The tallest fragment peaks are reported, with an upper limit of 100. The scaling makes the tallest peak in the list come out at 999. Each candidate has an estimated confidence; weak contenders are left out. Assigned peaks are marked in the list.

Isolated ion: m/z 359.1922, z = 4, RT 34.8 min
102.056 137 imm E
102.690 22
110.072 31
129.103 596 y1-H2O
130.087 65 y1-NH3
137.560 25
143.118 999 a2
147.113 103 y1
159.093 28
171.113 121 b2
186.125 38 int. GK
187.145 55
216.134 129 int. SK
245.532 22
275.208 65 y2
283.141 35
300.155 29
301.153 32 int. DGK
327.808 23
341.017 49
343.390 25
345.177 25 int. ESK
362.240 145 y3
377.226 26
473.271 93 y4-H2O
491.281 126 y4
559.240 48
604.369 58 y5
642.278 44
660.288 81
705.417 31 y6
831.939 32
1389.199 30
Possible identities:
* GLDGKEETLESKK - 99%
Theoretical neutral mass: 1432.7409 Da | Mass error: -0.9 ppm | Share of listed intensity explained: 82% | Backbone bonds with an ion: 7 of 12 | Organism: Leishmania tarentolae

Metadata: Organisms in this study: Leishmania tarentolae and Trypanosoma cruzi cruzi. The protease here was trypsin. The data come from Q Exactive.